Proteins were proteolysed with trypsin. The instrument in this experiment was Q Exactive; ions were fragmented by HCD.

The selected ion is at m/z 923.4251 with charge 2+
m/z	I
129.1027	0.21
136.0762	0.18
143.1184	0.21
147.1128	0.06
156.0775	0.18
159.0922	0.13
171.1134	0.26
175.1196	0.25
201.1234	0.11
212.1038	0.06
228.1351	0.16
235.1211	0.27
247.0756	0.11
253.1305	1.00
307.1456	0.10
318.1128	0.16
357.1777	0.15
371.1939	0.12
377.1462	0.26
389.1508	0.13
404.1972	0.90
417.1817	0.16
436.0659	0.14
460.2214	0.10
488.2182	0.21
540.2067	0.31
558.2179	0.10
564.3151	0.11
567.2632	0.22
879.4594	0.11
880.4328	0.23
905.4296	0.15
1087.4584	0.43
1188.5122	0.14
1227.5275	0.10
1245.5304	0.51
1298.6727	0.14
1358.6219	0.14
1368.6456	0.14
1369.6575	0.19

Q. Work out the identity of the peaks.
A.
y1	147.11
y2	307.15
y3	404.20
y4	567.26
y8	1087.46
y9	1188.51
y10	1245.53
y11	1358.62
b2	171.11
b4	417.18
b5	488.22
y1-H2O	129.10
y10-H2O	1227.53
a2	143.12
a5	460.22
int MD	247.08
int MDA	318.11
int DALG	357.18
imm(Y)	136.08

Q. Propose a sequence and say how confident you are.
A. AVMDALGTPEMYYPC[Carbamidomethyl]K, confident, 99%

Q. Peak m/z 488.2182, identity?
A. At m/z 488.2182: b5, corresponding to the first 5 residues (AVMDA), charge 1+.

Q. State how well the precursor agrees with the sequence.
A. Theoretical m/z 923.4146; mass error +11.3 ppm.

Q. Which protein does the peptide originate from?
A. Prolyl 4-hydroxylase alpha subunit Fe(2+) 2OG dioxygenase domain-containing protein (NEMVEDRAFT_v1g240746, A7RUA0), residues 138 to 153.